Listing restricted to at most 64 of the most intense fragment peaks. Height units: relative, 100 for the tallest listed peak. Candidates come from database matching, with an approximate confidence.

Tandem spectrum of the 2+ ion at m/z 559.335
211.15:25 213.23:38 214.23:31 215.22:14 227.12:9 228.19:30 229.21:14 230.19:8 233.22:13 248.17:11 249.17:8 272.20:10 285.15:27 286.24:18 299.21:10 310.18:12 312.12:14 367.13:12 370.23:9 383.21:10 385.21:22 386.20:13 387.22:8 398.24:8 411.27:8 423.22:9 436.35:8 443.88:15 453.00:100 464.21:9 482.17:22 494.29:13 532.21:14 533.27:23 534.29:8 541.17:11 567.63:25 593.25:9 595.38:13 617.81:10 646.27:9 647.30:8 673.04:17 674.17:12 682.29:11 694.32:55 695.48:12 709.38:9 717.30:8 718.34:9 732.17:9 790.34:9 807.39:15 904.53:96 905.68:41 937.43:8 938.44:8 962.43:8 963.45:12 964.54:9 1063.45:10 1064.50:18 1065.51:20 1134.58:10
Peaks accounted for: y2 (310.18), y3 (423.22), y8 2+ (453.00), y4 (494.29), y5 (593.25), y6 (694.32), b8-H2O or y7-NH3 (790.34), y7 (807.39), y8 (904.53), y8 M+1 (905.68)
Top hit: NVPITVALYK
How sure: 99%
Mods: none
Chemical formula: C53H88N12O14
Order taken from the database: N1-V2, Y9-K10

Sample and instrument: The origin of the sample is Bacillus subtilis subsp. subtilis NCIB 3610 = ATCC 6051 = DSM 10. Recorded for this sample: strain: NCIB 3610; material: pellicle biofilm cells; time: 28 h. Proteins were cut into peptides with trypsin. Fragmented using HCD. Fragment m/z values are accurate only to about 0.5.